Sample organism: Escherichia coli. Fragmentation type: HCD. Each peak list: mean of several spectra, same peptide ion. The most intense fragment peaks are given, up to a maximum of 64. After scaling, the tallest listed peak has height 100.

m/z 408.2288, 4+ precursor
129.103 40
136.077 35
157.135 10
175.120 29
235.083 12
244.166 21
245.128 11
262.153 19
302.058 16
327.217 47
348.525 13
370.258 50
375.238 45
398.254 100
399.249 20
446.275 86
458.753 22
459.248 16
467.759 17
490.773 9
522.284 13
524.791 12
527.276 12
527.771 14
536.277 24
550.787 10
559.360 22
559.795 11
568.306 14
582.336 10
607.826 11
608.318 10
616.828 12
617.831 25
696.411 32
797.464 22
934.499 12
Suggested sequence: RLGAPSNHTHLALSR
How sure: 99%
Alternatives: none in contention
Formula: C69H116N26O20; Backbone bonds with an ion: 11 of 14; Protein match: Uncharacterized protein YigA (yigA, P23305); Residues: 131-145; Taxon: Escherichia coli; Order not shown by the fragments: R1-G3, N7-H8
Marked peaks: 175.120 [y1], 245.128 [y2-NH3], 262.153 [y2], 327.217 [b3], 370.258 [a4], 375.238 [y3], 398.254 [b4], 446.275 [y4], 524.791 [y9 2+], 527.276 [b10-H2O 2+], 527.771 [b10-NH3 2+], 536.277 [b10 2+], 559.360 [y5], 559.795 [y10-NH3 2+], 568.306 [y10 2+], 582.336 [b6], 607.826 [y11-H2O 2+], 608.318 [y11-NH3 2+], 616.828 [y11 2+], 797.464 [y7], 934.499 [b9]